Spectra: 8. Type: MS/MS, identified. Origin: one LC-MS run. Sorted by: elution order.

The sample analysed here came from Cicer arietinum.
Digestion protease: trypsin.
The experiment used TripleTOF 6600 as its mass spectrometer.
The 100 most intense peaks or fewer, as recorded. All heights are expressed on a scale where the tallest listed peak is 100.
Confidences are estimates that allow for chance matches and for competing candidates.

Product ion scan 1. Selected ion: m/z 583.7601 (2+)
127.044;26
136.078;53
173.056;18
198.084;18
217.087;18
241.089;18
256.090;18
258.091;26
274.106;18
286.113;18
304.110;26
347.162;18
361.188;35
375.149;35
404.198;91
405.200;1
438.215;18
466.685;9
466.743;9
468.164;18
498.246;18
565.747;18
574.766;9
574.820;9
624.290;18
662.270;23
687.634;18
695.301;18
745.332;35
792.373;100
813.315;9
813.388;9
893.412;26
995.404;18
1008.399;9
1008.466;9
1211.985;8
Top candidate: ASDTPAGYPC(+57.02)K [probable]
Precursor mass error: -1.5 ppm
Intensity explained: 54%
Precursor neutral mass: 1165.506 Da
Order not shown by the fragments: A1-S2, P5-A6, G7-Y8, P9-K11
Fragment assignments: 404.198: y3 +PC(+57.02)K, 624.290: y5 +GY, 792.373: y7 +PA, 893.412: y8 +T, 1008.466: y9 +D, 274.106: b3 +ASD, 375.149: b4 +T, 438.215: y8-H2O^2+, 256.090: b3-H2O, 745.332: b8-H2O, 574.766: parent-H2O^2+, 258.091: int. PC(+57.02), 136.078: imm(Y), 405.200: y3 isotope

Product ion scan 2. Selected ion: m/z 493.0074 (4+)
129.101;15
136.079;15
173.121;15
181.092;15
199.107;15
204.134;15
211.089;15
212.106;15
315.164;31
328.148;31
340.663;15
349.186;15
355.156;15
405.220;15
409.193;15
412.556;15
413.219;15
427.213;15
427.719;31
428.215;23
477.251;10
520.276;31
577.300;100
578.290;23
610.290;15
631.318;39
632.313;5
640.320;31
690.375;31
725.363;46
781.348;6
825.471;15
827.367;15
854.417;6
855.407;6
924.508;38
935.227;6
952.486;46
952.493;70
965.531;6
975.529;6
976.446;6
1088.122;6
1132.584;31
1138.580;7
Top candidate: RVSGSTHQVPTEIGSTQGK [probable]
Precursor mass error: -1.0 ppm
Intensity explained: 52%
Precursor neutral mass: 1968.000 Da
Order not shown by the fragments: R1-H7, P10-E12, S15-Q17, G18-K19
Fragment assignments: 204.134: y2 +GK, 520.276: y5 +STQ, 577.300: y6 +G, 690.375: y7 +I, 725.363: b7, 427.213: b8^2+ +Q, 952.493: b9 +V, 640.320: b12^2+ +PTE, 129.101: y1-H2O, 315.164: y3-NH3, 1132.584: b11-H2O, 631.318: b12-H2O^2+, 199.107: int. PT, 328.148: int. PTE

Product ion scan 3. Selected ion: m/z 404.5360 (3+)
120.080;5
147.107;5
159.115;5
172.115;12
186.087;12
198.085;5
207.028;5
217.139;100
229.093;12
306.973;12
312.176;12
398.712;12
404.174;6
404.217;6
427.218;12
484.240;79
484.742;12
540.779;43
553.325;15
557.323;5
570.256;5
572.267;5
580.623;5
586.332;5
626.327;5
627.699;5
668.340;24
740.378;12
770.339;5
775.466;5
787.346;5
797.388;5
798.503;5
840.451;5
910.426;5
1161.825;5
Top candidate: MLGGGGADGAIHR [confident]
Precursor mass error: -1.3 ppm
Intensity explained: 70%
Precursor neutral mass: 1210.586 Da
Order not shown by the fragments: G6-A7, G9-A10, H12-R13
Fragment assignments: 312.176: y2 +HR, 553.325: y5 +GAI, 668.340: y6 +D, 398.712: y8^2+ +GA, 427.218: y9^2+ +G, 484.240: y11^2+ +GG, 540.779: y12^2+ +L, 787.346: b10, 217.139: a2, 186.087: int. GGA, 229.093: int. GGGG, 484.742: y11^2+ isotope

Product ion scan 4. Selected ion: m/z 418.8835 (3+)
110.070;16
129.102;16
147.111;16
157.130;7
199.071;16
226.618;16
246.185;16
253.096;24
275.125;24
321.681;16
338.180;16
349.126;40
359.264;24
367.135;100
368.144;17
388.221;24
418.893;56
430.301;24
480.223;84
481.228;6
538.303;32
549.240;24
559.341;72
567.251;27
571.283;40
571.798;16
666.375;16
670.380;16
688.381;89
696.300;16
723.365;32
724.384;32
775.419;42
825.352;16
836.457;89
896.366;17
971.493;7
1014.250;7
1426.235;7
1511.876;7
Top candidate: HDNISEEAIVK [confident]
Precursor mass error: +2.8 ppm
Intensity explained: 63%
Precursor neutral mass: 1253.629 Da
Order not shown by the fragments: H1-D2
Fragment assignments: 147.111: y1 +K, 246.185: y2 +V, 359.264: y3 +I, 430.301: y4 +A, 559.341: y5 +E, 688.381: y6 +E, 775.419: y7 +S, 388.221: y7^2+, 253.096: b2 +HD, 367.135: b3 +N, 480.223: b4 +I, 567.251: b5 +S, 696.300: b6 +E, 825.352: b7 +E, 896.366: b8 +A, 129.102: y1-H2O, 670.380: y6-H2O, 349.126: b3-H2O, 549.240: b5-H2O, 275.125: b5-H2O^2+, 110.070: imm(H), 481.228: b4 isotope

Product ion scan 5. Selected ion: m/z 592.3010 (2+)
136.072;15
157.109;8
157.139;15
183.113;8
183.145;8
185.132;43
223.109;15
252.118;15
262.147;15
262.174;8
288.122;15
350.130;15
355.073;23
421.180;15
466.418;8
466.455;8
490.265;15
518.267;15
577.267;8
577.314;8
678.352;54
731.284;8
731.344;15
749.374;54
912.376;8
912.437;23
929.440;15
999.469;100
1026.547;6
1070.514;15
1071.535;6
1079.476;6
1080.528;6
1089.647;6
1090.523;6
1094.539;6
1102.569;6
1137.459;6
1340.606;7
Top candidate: LASYATSVESR [confident]
Precursor mass error: -0.5 ppm
Intensity explained: 51%
Precursor neutral mass: 1182.587 Da
Order not shown by the fragments: T6-S7, V8-E9, S10-R11
Fragment assignments: 262.147: y2 +SR, 490.265: y4 +VE, 678.352: y6 +TS, 749.374: y7 +A, 912.437: y8 +Y, 999.469: y9 +S, 1070.514: y10 +A, 185.132: b2 +LA, 157.109: y1-H2O

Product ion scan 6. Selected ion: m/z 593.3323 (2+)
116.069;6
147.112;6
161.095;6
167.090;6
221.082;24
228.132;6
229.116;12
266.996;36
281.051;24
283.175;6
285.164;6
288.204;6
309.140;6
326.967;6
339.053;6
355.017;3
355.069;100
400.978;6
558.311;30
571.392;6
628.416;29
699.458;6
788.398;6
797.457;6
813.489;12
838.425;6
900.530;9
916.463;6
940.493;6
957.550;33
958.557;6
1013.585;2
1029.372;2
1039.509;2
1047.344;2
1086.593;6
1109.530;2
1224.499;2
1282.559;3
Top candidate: VEGSNAGGLLLR [confident]
Precursor mass error: -1.1 ppm
Intensity explained: 27%
Precursor neutral mass: 1184.650 Da
Order not shown by the fragments: G8-L10, L11-R12
Fragment assignments: 288.204: y2 +LR, 571.392: y5 +GLL, 628.416: y6 +G, 699.458: y7 +A, 813.489: y8 +N, 900.530: y9 +S, 957.550: y10 +G, 1086.593: y11 +E, 229.116: b2 +VE, 958.557: y10 isotope

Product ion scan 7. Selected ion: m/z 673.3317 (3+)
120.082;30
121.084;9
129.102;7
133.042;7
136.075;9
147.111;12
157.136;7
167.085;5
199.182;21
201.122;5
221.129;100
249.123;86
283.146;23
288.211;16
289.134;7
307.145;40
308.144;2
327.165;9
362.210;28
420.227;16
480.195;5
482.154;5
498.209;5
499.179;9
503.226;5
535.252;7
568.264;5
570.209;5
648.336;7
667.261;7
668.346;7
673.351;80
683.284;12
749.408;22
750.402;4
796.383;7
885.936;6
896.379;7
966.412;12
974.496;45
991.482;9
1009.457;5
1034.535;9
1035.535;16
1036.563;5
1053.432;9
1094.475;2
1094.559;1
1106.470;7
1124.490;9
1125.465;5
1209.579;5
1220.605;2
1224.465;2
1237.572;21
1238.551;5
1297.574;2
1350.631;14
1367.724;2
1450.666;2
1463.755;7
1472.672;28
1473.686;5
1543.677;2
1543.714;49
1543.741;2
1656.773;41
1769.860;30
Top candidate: TFIIASNC(+57.02)HPQTIDIC(+57.02)K [confident]
Precursor mass error: -1.4 ppm
Intensity explained: 56%
Precursor neutral mass: 2016.973 Da
Order not shown by the fragments: T1-F2, S6-H9, P10-T12
Fragment assignments: 147.111: y1 +K, 307.145: y2 +C(+57.02), 420.227: y3 +I, 535.252: y4 +D, 648.336: y5 +I, 974.496: y8 +PQT, 1472.672: y12, 1543.714: y13 +A, 1656.773: y14 +I, 1769.860: y15 +I, 249.123: b2 +TF, 362.210: b3 +I, 129.102: y1-H2O, 289.134: y2-H2O, 221.129: a2, 327.165: int. PQT, 120.082: imm(F), 133.042: imm(C(cam)), 1473.686: y12 isotope

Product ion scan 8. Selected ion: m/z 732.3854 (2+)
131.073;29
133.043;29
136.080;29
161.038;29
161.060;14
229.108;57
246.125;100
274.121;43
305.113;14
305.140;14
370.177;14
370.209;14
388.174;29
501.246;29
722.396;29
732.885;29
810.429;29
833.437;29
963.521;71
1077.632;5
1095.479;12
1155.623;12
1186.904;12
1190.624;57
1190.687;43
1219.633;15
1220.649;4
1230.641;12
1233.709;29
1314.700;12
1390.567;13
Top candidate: C(+57.02)INIIQTQQFAK [probable]
Precursor mass error: -2.7 ppm
Intensity explained: 35%
Precursor neutral mass: 1462.756 Da
Order not shown by the fragments: C1-I2, N3-I4, I5-Q6, T7-K12
Fragment assignments: 722.396: y6, 963.521: y8 +IQ, 274.121: b2 +C(+57.02)I, 501.246: b4 +NI, 133.043: a1, 246.125: a2